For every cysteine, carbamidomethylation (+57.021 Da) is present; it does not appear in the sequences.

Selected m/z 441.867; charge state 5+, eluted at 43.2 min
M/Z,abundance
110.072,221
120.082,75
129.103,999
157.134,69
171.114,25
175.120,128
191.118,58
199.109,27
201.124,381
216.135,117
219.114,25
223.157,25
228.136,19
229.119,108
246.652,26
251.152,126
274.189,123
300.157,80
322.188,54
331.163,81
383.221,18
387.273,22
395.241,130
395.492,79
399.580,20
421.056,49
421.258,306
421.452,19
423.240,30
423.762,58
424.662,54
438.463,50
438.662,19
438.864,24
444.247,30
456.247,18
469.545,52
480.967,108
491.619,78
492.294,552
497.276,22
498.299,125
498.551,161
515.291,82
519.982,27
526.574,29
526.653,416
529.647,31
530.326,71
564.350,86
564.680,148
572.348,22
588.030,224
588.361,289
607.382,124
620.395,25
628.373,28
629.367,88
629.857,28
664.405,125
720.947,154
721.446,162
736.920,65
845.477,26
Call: SKDIALHLNPRLNIKAFVR
Match confidence: 99%
Alternative assignments: -
Modified residues: none
Molecular formula: C100H169N31O25
Monoisotopic mass: 2204.2906 Da
Share of listed intensity explained: 68%
Bond coverage: 14 of 18
Taxon: Homo sapiens
Observed mass: 2204.299 Da
Interpreted peaks:
ion	m/z
immonium H	110.07
immonium F	120.08
y1	175.12
int AF-CO	191.12
b2-NH3	199.11
int DI-CO	201.12
b2	216.14
int AF	219.11
int LH-CO	223.16
int LN	228.14
int DI	229.12
y4^2+	246.65
int LH	251.15
y2	274.19
int DIA	300.16
int ALH	322.19
b3	331.16
b7^2+	383.22
y3	421.26
precursor-NH3^5+	438.46
precursor-NH3^5+ isotope	438.66
precursor-NH3^5+ 2nd isotope	438.86
b4	444.25
y12^3+	480.97
b13^3+	491.62
y4	492.29
b5-H2O	497.28
b5	515.29
y13^3+	526.65
y14^3+	564.35
y14^3+ isotope	564.68
y15^3+	588.03
y15^3+ isotope	588.36
y10^2+	607.38
y5	620.40
b6	628.37
y11^2+	664.41
y12^2+	720.95
y12^2+ isotope	721.45
b13^2+	736.92

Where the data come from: Source organism: Homo sapiens. Protease: trypsin. Fragmentation used: HCD.